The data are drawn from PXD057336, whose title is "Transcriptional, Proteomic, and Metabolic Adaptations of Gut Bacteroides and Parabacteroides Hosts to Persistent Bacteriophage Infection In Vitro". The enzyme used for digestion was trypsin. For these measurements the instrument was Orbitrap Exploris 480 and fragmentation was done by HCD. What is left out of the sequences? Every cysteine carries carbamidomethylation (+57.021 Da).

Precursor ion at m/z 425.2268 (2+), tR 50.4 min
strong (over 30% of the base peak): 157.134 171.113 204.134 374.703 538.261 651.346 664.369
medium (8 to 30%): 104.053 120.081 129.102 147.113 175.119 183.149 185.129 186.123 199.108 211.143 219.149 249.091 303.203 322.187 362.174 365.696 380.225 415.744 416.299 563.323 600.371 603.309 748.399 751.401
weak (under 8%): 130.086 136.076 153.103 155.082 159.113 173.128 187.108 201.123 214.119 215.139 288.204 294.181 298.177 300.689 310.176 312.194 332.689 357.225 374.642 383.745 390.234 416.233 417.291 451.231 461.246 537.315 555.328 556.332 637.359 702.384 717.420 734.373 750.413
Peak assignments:
175.119	y_1 +R
322.187	y_2 +F
451.231	y_3 +E
538.261	y_4 +S
651.346	y_5 +L
748.399	y_6 +P
374.703	y_6²⁺
199.108	b_2 +TP
312.194	b_3 +L
365.696	y_6-H2O²⁺
294.181	b_3-H2O
171.113	a_2
298.177	int(PLS)
120.081	imm F
Likeliest peptide: TPLSEFR
Confidence: confident
Formula: C38H60N10O12 | Precursor error: -0.2 ppm | Explained intensity: 39% | Residues whose order the peaks leave open: none
Likely interfering peptide: ALTM[+15.9949]LVGK, charge 2, m/z 424.75; its peaks: y_1 147.113, b_2 185.129, y_2 204.134, y_3 303.203, y_5 563.323, y_6 664.369, b_7 702.384